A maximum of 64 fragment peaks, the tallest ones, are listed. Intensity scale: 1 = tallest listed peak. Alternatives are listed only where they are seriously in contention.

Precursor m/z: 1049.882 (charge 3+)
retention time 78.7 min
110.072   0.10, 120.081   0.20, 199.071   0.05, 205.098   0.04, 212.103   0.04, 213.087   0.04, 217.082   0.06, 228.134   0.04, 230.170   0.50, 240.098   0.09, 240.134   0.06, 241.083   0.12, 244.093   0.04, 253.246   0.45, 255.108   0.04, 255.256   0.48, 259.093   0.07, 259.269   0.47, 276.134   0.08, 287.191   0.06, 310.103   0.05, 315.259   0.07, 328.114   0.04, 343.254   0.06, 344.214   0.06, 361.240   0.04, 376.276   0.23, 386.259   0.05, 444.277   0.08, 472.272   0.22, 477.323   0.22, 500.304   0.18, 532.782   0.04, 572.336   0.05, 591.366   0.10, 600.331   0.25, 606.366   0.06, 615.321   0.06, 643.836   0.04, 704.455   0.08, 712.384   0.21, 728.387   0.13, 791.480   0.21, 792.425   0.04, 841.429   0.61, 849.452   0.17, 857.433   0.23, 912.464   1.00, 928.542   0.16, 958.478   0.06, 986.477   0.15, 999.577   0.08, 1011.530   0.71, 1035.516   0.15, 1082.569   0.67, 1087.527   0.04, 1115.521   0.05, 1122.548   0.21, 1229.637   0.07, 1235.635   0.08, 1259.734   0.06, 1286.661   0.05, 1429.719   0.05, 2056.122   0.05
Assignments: 376.276 [y_1 +K[TMT6plex]], 477.323 [y_2 +T], 606.366 [y_3 +E], 792.425 [y_5 +GE], 849.452 [y_6 +G], 1035.516 [y_8 +GE], 1122.548 [y_9 +S], 1235.635 [y_10 +L], 287.191 [b_1 +[TMT6plex]-G], 386.259 [b_2 +V], 500.304 [b_3 +N], 712.384 [b_5 +PD], 841.429 [b_6 +E], 912.464 [b_7 +A], 1011.530 [b_8 +V], 1082.569 [b_9 +A], 1229.637 [b_10 +F], 1286.661 [b_11 +G], 205.098 [internal-FG], 212.103 [internal-NP], 213.087 [internal-PD], 228.134 [internal-VQ], 241.083 [internal-EE-18], 244.093 [internal-GEG], 259.093 [internal-EE], 276.134 [internal-AFG], 120.081 [F immonium], 230.170 [cleaved tag]
Hits:
  [TMT6plex]-GVNPDEAVAFGAAVQGSILSGEGGEETK[TMT6plex] (99%)
Modifications: a TMT 6/10/11-plex tag on the N-terminus and a TMT 6/10/11-plex tag on K28; Theoretical neutral mass: 3146.6137 Da; Bond coverage: 18 of 27; Residues whose order the peaks leave open: P4-D5, A12-I18, G21-E22, G24-E25
Looks chimeric with: [TMT6plex]-GGQQQEEESEEQNEGNSVLSGFNVEFLAHSLNTK[TMT6plex] (4+, m/z 1049.26): 344.214 [b_2], 472.272 [b_3], 591.366 [y_3], 600.331 [b_4], 704.455 [y_4], 728.387 [b_5], 791.480 [y_5], 857.433 [b_6], 928.542 [y_6], 986.477 [b_7], 999.577 [y_7], 1115.521 [b_8], 1259.734 [y_9]

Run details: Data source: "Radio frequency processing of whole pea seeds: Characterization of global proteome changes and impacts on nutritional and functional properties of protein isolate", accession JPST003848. The sample material stems from Lathyrus oleraceus subsp. oleraceus. Digestion protease: trypsin. Instrument used: Q Exactive.